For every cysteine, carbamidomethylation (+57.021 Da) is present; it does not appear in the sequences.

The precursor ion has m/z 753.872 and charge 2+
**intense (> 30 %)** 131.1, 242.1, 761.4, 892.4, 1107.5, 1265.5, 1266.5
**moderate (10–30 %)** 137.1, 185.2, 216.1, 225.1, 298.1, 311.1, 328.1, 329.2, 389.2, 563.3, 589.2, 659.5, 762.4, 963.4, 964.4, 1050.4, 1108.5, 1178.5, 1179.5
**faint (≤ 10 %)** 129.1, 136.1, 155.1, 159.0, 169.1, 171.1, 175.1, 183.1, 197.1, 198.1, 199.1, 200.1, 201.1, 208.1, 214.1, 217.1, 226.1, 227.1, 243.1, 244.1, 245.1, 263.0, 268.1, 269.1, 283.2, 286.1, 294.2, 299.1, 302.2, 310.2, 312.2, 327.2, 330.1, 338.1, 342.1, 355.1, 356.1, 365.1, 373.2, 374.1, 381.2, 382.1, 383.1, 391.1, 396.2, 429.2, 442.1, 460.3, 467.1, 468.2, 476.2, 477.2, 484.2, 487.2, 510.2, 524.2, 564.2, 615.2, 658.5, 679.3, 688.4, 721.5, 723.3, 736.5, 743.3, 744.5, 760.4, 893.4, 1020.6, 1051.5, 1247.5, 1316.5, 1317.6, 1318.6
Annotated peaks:
155.1  y1
302.2  y2
389.2  y3
476.2  y4
563.3  y5
761.4  y7
381.2  y7++
892.4  y8
963.4  y9
1050.4  y10
1107.5  y11
1178.5  y12
1265.5  y13
242.1  b2
329.2  b3
615.2  b7
137.1  y1-H2O
743.3  y7-H2O
1247.5  y13-H2O
225.1  b2-NH3
311.1  b3-H2O
382.1  b4-H2O
214.1  a2
429.2  a5
564.2  y5 isotope
762.4  y7 isotope
893.4  y8 isotope
964.4  y9 isotope
1051.5  y10 isotope
1108.5  y11 isotope
1179.5  y12 isotope
1266.5  y13 isotope
Candidate sequences: {"LQSAGSAMPTSSSFK(+8.01)": 0.99}
PTMs: a heavy SILAC label on K15 | Calculated mass: 1505.7275 Da | Share of listed intensity explained: 55% | Source protein: Centrosomal protein of 170 kDa (CEP170, Q5SW79) | Neutral mass: 1505.729 Da

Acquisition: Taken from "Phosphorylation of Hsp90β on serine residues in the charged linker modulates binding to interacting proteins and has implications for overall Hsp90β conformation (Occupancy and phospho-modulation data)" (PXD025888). The sample was prepared from Homo sapiens. Instrument = Orbitrap Fusion. Fragments were measured at unit resolution, so match them within 0.5 m/z.